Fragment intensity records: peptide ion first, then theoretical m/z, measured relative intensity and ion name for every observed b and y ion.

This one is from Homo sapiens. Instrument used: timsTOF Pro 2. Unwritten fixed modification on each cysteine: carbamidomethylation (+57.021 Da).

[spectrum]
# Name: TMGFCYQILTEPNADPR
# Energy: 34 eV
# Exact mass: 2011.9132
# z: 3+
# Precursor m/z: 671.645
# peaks
{272.172, 94} = y_2
{387.199, 92} = y_3
{572.279, 98} = y_5
{669.331, 100} = y_6
{798.374, 91} = y_7
{888.338, 90} = b_7
{899.422, 53} = y_8

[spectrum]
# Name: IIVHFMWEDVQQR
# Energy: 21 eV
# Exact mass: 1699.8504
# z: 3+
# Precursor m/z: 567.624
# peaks
{303.178, 66} = y_2
{323.169, 66} = y_5(2+)
{431.236, 66} = y_3
{464.249, 44} = b_7(2+)
{480.730, 75} = y_7(2+)
{528.770, 67} = b_8(2+)
{530.305, 71} = y_4
{586.284, 63} = b_9(2+)
{635.818, 70} = b_10(2+)
{645.331, 100} = y_5
{699.847, 68} = b_11(2+)
{737.848, 49} = y_11(2+)
{741.412, 83} = b_6
{774.374, 29} = y_6
{794.390, 58} = y_12(2+)
{927.491, 44} = b_7
{960.453, 64} = y_7
{1056.534, 32} = b_8
{1091.494, 28} = y_8
{1171.560, 10} = b_9

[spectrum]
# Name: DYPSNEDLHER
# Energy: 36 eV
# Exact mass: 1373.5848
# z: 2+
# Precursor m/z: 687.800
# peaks
{304.162, 59} = y_2
{441.220, 32} = y_3
{554.305, 60} = y_4
{669.331, 28} = y_5
{798.374, 28} = y_6
{912.417, 14} = y_7
{999.449, 53} = y_8
{1096.502, 100} = y_9

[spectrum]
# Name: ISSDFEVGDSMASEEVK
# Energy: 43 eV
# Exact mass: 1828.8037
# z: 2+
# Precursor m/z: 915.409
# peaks
{550.251, 45} = b_5
{591.298, 50} = y_5
{679.293, 43} = b_6
{793.376, 34} = y_7
{835.383, 47} = b_8
{880.408, 40} = y_8
{1052.456, 100} = y_10
{1151.525, 36} = y_11
{1280.568, 56} = y_12

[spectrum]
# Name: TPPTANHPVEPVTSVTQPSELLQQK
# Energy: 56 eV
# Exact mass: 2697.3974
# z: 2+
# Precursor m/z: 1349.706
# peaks
{403.230, 100} = y_3
{468.245, 65} = b_5
{719.347, 77} = b_7
{942.525, 25} = y_8
{1044.511, 60} = b_10
{1171.632, 81} = y_10

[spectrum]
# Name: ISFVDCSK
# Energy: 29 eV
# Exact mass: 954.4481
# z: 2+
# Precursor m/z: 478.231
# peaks
{394.175, 57} = y_3
{509.202, 100} = y_4
{608.271, 62} = y_5
{755.339, 60} = y_6
{842.371, 60} = y_7

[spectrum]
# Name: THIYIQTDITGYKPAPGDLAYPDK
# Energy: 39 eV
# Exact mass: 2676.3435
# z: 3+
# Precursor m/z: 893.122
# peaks
{352.198, 46} = b_3
{359.193, 34} = y_3
{488.243, 49} = y_9(2+)
{515.261, 100} = b_4
{522.256, 68} = y_4
{593.809, 45} = b_10(2+)
{628.345, 92} = b_5
{706.377, 70} = y_6
{756.404, 60} = b_6
{851.944, 51} = b_15(2+)
{857.452, 59} = b_7
{972.479, 31} = b_8
{1025.510, 76} = y_19(2+)
{1082.052, 40} = y_20(2+)
{1143.568, 29} = y_11
{1160.086, 62} = b_21(2+)
{1163.584, 47} = y_21(2+)
{1220.126, 87} = y_22(2+)
{1243.632, 82} = b_11
{1534.790, 21} = b_13

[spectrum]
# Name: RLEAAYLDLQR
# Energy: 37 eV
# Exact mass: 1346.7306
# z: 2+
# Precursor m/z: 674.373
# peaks
{303.178, 19} = y_2
{399.235, 61} = b_3
{416.262, 100} = y_3
{531.289, 20} = y_4
{541.309, 48} = b_5
{644.373, 24} = y_5
{704.373, 12} = b_6
{807.436, 49} = y_6
{817.457, 29} = b_7
{878.473, 29} = y_7
{932.484, 76} = b_8
{949.510, 29} = y_8
{1045.568, 31} = b_9
{1078.553, 14} = y_9
{1173.626, 22} = b_10
{1191.637, 14} = y_10

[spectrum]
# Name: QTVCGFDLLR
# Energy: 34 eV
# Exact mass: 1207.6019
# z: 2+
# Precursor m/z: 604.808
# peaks
{288.203, 19} = y_2
{401.287, 25} = y_3
{516.314, 100} = y_4
{663.382, 32} = y_5
{720.404, 56} = y_6
{880.435, 50} = y_7
{979.503, 27} = y_8
{1080.551, 23} = y_9

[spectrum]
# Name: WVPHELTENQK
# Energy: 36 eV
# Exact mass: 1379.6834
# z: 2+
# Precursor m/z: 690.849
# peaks
{619.305, 32} = y_5
{732.389, 50} = y_6
{861.431, 46} = y_7
{863.441, 100} = b_7
{1095.543, 45} = y_9
{1106.526, 57} = b_9

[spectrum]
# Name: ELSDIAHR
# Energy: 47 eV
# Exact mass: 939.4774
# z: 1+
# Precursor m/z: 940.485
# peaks
{445.193, 84} = b_4
{496.299, 67} = y_4
{558.277, 42} = b_5
{629.314, 51} = b_6
{698.358, 58} = y_6
{766.373, 100} = b_7
{811.442, 60} = y_7

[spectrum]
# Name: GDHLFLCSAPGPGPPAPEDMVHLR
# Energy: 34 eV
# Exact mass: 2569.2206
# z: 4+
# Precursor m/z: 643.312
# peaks
{310.115, 43} = b_3
{423.199, 35} = b_4
{425.262, 23} = y_3
{498.750, 43} = y_8(2+)
{501.229, 56} = b_9(2+)
{524.330, 60} = y_4
{570.267, 69} = b_5
{582.795, 62} = y_10(2+)
{631.322, 100} = y_11(2+)
{655.303, 65} = b_13(2+)
{655.371, 46} = y_5
{659.832, 71} = y_12(2+)
{683.351, 57} = b_6
{703.830, 51} = b_14(2+)
{708.359, 60} = y_13(2+)
{736.869, 57} = y_14(2+)
{752.356, 51} = b_15(2+)
{770.398, 48} = y_6
{785.396, 64} = y_15(2+)
{843.382, 19} = b_7
{899.440, 50} = y_7
{930.414, 33} = b_8
{996.493, 44} = y_8
{1001.451, 38} = b_9
{1067.530, 26} = y_9
{1164.583, 29} = y_10
{1261.636, 36} = y_11
{1318.657, 42} = y_12

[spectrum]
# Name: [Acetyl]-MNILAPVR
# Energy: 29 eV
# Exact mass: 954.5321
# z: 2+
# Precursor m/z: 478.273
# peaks
{288.101, 75} = b_2
{371.240, 45} = y_3
{401.185, 66} = b_3
{442.277, 72} = y_4
{555.361, 100} = y_5
{668.445, 44} = y_6
{782.488, 69} = y_7

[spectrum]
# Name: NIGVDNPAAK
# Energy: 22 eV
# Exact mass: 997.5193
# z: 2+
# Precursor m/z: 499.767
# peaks
{228.134, 14} = b_2
{285.156, 11} = b_3
{289.187, 15} = y_3
{384.224, 13} = b_4
{386.240, 12} = y_4
{500.283, 15} = y_5
{615.310, 22} = y_6
{714.378, 11} = y_7
{771.400, 100} = y_8
{781.384, 9} = b_8
{852.421, 10} = b_9
{884.484, 10} = y_9